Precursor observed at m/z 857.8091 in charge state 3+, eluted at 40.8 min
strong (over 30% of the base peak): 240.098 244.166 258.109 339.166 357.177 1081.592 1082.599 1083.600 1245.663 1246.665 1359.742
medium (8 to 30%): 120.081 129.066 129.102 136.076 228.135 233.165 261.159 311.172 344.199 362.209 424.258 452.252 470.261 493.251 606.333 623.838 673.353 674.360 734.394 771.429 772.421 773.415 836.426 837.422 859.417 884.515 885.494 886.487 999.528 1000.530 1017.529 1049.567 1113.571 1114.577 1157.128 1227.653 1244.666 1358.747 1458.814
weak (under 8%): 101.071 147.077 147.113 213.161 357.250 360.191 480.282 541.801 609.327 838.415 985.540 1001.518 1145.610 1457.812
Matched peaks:
y1 +K: 147.113
y2 +P: 244.166
y3 +L: 357.250
y7: 771.429
y8 +L: 884.515
y9 +D: 999.528
y10 +N: 1113.571
b2 +LF: 261.159
b3 +T: 362.209
b12: 1246.665
b12²⁺: 623.838
b14 +VL: 1458.814
y1-H2O: 129.102
b3-H2O: 344.199
a2: 233.165
imm Q: 101.071
imm F: 120.081
Matches:
* LFTLVNGKTSQGVLNDLGEEVLPK (fairly high, 90%)
Modifications: none; Chemical formula: C115H191N29O37; Mass error: +3.8 ppm; Backbone bonds with an ion: 10 of 23; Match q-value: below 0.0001; Source protein: DNA-directed RNA polymerase subunit beta (rpoB, F0RA30); Organism: Cellulophaga lytica; Residues whose order the peaks leave open: L1-F2, L4-G12, V13-L14, G18-V21
Another precursor seems to contribute: EQVIYPVYIEAYVK/2 at m/z 857.46, with b2 258.109, b3 357.177, b4 470.261, y4 480.282, y5 609.327, y9 1081.592

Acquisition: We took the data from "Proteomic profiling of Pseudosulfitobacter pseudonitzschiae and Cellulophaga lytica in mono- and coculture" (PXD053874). Species listed for the study: Cellulophaga lytica and Pseudosulfitobacter pseudonitzschiae. Sample conditions: material: cells from agar colonies; medium: RMAR agar (1.2% agar). Digestion of the proteins employed trypsin. Instrument and fragmentation method: Orbitrap Exploris 480, HCD.